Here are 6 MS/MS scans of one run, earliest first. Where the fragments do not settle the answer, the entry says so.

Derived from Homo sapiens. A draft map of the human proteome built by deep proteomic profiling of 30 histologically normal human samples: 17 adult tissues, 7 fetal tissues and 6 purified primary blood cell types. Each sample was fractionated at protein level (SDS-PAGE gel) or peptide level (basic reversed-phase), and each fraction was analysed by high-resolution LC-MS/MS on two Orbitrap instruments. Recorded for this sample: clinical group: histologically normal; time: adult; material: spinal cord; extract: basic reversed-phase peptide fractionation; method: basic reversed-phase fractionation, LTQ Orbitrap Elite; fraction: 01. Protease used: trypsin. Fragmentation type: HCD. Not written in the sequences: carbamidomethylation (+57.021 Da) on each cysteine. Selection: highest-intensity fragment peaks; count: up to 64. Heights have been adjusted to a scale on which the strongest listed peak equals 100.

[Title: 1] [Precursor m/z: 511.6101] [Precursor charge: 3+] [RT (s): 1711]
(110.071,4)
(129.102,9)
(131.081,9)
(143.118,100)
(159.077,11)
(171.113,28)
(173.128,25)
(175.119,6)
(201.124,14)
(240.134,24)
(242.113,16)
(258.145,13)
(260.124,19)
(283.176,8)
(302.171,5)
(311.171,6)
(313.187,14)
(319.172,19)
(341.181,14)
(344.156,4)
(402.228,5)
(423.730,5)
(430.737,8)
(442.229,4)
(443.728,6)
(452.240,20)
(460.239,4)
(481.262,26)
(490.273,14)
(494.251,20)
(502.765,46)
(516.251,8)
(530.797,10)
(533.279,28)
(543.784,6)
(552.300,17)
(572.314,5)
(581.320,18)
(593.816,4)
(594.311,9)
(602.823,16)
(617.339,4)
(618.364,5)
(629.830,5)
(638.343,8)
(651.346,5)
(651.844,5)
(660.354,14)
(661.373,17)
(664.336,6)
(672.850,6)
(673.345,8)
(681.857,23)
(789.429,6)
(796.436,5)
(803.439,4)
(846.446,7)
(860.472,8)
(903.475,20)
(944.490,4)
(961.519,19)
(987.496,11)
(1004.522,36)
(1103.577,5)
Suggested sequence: GLSATVTGGQKGR[Deamidated]GSR [75%]; GLSATVTGGQ[Deamidated]KGRGSR [20%]
The peaks do not settle the modification site.
Species: Homo sapiens
Fragment assignments (top candidate):
internal SA-CO	131.081
a(2)	143.118
internal SA	159.077
b(2)	171.113
internal LS-CO	173.128
y(1)	175.119
internal LS	201.124
b(3)-H2O	240.134
internal SAT-H2O	242.113
b(3)	258.145
internal SAT	260.124
internal TVT	302.171
b(4)-H2O	311.171
y(3)	319.172
internal TGGQ	344.156
y(8)^2	423.730
y(9)-NH3^2	443.728
y(9)^2	452.240
y(10)-NH3^2	494.251
y(10)^2	502.765
y(5)-NH3	516.251
y(5)	533.279
y(11)-NH3^2	543.784
y(11)^2	552.300
y(12)-H2O^2	593.816
y(12)-NH3^2	594.311
y(12)^2	602.823
y(13)-NH3^2	629.830
y(13)^2	638.343
y(6)	661.373
y(14)-H2O^2	672.850
y(14)-NH3^2	673.345
y(14)^2	681.857
y(7)	789.429
y(8)	846.446
y(9)	903.475
y(10)-NH3	987.496
y(10)	1004.522

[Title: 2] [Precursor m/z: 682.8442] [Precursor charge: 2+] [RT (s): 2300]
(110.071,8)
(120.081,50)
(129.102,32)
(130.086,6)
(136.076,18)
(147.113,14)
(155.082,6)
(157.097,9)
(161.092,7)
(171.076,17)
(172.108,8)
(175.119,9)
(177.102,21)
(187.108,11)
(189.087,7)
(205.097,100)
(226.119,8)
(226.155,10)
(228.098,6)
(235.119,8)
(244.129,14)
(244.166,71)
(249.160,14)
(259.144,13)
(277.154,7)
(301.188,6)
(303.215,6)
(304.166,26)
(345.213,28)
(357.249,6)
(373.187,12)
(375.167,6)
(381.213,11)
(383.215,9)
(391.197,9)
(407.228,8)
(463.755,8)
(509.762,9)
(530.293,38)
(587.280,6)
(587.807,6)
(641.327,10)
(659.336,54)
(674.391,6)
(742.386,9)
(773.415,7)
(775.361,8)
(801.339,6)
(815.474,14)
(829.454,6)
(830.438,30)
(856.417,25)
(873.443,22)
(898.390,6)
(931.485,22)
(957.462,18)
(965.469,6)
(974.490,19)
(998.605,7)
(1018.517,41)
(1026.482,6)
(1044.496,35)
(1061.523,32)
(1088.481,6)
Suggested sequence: FGVSTGR[Deamidated]EGQTPK [98%]
Bond coverage: 9 of 12
Species: Homo sapiens
Fragment assignments:
Imm-F	120.081
y(1)-H2O	129.102
y(1)-NH3	130.086
y(1)	147.113
internal GV	157.097
internal ST-CO	161.092
internal ST-H2O	171.076
a(2)	177.102
internal VS	187.108
internal ST	189.087
b(2)	205.097
internal GVS-H2O	226.119
y(2)-H2O	226.155
internal GVS	244.129
y(2)	244.166
b(3)	304.166
y(3)	345.213
b(4)-H2O	373.187
b(4)	391.197
y(5)	530.293
y(6)-H2O	641.327
y(6)	659.336
y(8)-NH3	856.417
y(8)	873.443
y(9)-NH3	957.462
y(9)	974.490
y(10)-NH3	1044.496
y(10)	1061.523

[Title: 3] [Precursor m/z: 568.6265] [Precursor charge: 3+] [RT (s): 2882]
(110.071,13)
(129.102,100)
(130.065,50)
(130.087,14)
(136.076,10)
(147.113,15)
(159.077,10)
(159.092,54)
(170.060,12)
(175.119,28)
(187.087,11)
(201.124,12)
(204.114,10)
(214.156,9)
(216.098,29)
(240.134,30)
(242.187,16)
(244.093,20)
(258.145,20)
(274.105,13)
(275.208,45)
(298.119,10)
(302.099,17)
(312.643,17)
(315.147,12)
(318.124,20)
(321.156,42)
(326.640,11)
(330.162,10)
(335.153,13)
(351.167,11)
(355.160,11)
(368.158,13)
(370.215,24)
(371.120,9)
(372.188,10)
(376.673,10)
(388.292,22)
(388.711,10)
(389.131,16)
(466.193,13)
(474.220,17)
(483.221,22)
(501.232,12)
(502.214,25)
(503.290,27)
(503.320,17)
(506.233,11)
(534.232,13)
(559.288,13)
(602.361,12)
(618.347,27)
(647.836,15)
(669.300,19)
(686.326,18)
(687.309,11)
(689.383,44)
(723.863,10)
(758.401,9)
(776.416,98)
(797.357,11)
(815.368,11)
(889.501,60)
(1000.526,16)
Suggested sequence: EKNQ[Deamidated]WQLSADDLKK [80%]; EKN[Deamidated]QWQLSADDLKK [15%]
The peaks do not settle the modification site.
Species: Homo sapiens
Fragment assignments (top candidate):
y(1)-H2O	129.102
y(1)-NH3	130.087
y(1)	147.113
internal SA	159.077
Imm-W	159.092
internal LS	201.124
internal NQ[Deamidated]-CO	216.098
b(2)-H2O	240.134
internal LK	242.187
internal NQ[Deamidated]	244.093
b(2)	258.145
internal SAD	274.105
y(2)	275.208
internal ADD	302.099
internal WQ	315.147
b(5)-H2O^2	335.153
b(3)-NH3	355.160
b(3)	372.188
y(3)	388.292
y(7)^2	388.711
internal SADD	389.131
b(4)-H2O	483.221
b(4)	501.232
y(4)	503.320
y(5)	618.347
b(5)-H2O	669.300
b(5)	687.309
y(6)	689.383
y(12)^2	723.863
y(7)-H2O	758.401
y(7)	776.416
b(6)-H2O	797.357
b(6)	815.368
y(8)	889.501
y(9)-NH3	1000.526

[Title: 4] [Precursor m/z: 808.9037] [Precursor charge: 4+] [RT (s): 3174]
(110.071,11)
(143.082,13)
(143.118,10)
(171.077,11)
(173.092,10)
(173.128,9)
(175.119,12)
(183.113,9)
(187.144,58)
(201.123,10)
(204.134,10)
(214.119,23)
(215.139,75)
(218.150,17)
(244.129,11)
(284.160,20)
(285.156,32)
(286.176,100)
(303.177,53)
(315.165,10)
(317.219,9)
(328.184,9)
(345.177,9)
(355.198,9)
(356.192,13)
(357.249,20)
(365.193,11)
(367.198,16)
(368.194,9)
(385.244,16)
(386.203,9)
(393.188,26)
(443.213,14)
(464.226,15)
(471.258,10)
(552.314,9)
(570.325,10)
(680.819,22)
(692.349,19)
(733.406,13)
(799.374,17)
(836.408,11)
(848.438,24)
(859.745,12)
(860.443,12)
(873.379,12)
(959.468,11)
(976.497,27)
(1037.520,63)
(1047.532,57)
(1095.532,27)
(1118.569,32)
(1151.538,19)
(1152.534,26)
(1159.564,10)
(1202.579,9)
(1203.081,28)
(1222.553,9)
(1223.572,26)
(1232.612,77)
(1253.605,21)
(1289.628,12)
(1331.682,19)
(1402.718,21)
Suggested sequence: VTTAAAAAATSQDPEQHLTELREPAPGTN[Deamidated]QR [55%]; something unlisted [45%]
Fragment assignments:
Imm-H	110.071
a(2)	173.128
y(1)	175.119
b(2)-H2O	183.113
b(2)	201.123
b(3)-H2O	284.160
y(2)	303.177
b(4)-H2O	355.198
y(15)^2	860.443
y(18)^2	1037.520
b(13)	1159.564
y(21)^2	1202.579

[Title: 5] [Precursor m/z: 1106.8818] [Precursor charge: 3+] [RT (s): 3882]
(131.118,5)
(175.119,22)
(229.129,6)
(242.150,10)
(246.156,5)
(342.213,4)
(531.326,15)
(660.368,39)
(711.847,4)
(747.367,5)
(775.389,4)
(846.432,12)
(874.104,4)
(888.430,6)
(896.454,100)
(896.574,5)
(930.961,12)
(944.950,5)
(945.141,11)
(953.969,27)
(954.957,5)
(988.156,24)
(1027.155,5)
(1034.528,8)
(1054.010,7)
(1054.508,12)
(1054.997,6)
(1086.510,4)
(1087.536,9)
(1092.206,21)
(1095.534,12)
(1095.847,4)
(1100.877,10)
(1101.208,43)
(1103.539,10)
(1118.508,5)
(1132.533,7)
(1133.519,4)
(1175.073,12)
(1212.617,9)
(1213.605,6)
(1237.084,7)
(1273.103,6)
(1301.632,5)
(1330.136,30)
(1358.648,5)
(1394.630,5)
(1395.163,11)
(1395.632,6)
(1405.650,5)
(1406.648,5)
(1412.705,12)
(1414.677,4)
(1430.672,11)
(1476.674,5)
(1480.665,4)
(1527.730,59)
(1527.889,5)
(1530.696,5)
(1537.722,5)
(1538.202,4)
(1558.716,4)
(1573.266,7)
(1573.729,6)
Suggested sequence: LQDETNLRLEAEN[Deamidated]NLAAYRQEADEATLAR [99%]
Bond coverage: 15 of 28
Species: Homo sapiens
Fragment assignments:
y(1)	175.119
y(2)-NH3	229.129
b(2)	242.150
y(2)	246.156
y(3)-NH3	342.213
y(5)	531.326
y(6)	660.368
y(12)^2	711.847
y(13)^2	747.367
y(7)	775.389
y(8)	846.432
y(16)^2	896.454
y(17)^2	953.969
y(26)^3	988.156
y(19)^2	1054.010
y(19)^2 M+1	1054.508
y(10)-NH3	1086.510
p-H2O^3	1100.877
p-NH3^3	1101.208
y(10)	1103.539
y(21)^2	1175.073
b(10)	1212.617
b(23)^2	1330.136
b(12)	1412.705
b(13)	1527.730

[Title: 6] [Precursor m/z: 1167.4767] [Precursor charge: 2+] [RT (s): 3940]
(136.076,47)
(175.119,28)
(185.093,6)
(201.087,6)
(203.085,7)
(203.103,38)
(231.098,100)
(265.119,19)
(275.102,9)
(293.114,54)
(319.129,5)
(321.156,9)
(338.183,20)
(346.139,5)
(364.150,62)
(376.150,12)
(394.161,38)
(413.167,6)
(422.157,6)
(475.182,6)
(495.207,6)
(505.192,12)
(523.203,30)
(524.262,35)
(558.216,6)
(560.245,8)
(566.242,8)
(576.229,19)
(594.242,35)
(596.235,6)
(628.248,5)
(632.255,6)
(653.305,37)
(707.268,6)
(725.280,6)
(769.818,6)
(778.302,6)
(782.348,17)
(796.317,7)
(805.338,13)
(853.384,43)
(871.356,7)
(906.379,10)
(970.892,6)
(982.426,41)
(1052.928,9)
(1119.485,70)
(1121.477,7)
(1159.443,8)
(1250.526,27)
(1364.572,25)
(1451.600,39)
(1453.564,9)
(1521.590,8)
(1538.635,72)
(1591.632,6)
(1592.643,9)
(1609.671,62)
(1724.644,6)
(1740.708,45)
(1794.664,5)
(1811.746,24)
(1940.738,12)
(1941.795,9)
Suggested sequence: TQ[Deamidated]YEAMASSNMHEAEEWYR [99%]
Bond coverage: 17 of 18
Species: Homo sapiens
Fragment assignments:
Imm-Y	136.076
y(1)	175.119
internal EA	201.087
internal AM	203.085
a(2)	203.103
b(2)	231.098
internal Q[Deamidated]Y-CO	265.119
internal Q[Deamidated]Y	293.114
y(2)-NH3	321.156
y(2)	338.183
internal YEA-H2O	346.139
internal YEA	364.150
b(3)-H2O	376.150
b(3)	394.161
internal Q[Deamidated]YE	422.157
a(4)	495.207
b(4)-H2O	505.192
b(4)	523.203
y(3)	524.262
a(5)	566.242
b(5)-H2O	576.229
b(5)	594.242
y(4)	653.305
b(6)-H2O	707.268
b(6)	725.280
y(12)^2	769.818
b(7)-H2O	778.302
y(5)	782.348
b(7)	796.317
y(13)^2	805.338
y(6)	853.384
y(15)^2	906.379
y(16)^2	970.892
y(7)	982.426
y(8)	1119.485
y(9)	1250.526
y(10)	1364.572
y(11)	1451.600
y(12)	1538.635
y(13)-NH3	1592.643
y(13)	1609.671
y(14)	1740.708
y(15)	1811.746